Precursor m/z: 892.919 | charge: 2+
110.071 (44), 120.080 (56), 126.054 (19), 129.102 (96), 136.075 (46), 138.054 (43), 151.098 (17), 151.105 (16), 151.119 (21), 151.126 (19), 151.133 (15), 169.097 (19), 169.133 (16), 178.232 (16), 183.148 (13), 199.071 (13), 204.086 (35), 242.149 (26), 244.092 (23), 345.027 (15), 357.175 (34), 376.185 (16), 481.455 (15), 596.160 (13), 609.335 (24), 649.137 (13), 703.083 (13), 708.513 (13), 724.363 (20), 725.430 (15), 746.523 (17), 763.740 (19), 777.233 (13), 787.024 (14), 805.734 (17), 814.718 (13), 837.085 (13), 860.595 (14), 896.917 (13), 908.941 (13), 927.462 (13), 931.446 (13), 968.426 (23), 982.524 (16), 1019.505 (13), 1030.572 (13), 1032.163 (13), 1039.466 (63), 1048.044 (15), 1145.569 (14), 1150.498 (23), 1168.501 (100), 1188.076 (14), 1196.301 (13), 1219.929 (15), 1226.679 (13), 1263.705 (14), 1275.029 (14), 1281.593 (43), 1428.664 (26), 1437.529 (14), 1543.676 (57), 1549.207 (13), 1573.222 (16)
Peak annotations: y5 609.335, y6 724.363, y8 968.426, y9 1039.466, y10 1168.501, y11 1281.593, y12 1428.664, y13 1543.676, b2 242.149, b3 357.175, y10-H2O 1150.498, internal DFI 376.185, imm(F) 120.080
Best match: IQDFIEAEDDLSSFR
P(correct): 0.99
Next best: -
Elemental formula: C78H117N19O29 | Monoisotopic mass: 1783.8265 Da | Explained intensity: 35% | Bonds covered: 8 of 14 | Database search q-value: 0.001 | Source protein: Periostin (POSTN, Q15063) | Taxon: Homo sapiens | Measured neutral mass: 1783.823 Da | Stretches of unproven order: I1-Q2, E8-D9, L11-R15

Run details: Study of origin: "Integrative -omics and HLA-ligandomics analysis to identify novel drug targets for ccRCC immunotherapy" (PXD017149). The biological material was derived from Homo sapiens. Sample details: material: tumor tissue; clinical group: clear cell renal cell carcinoma; extract: HLA class II peptides (Tü39 and L243 immunoprecipitation). Protease treatment was omitted before the peptides were measured. Instrument used: LTQ Orbitrap. Fragmentation used: HCD.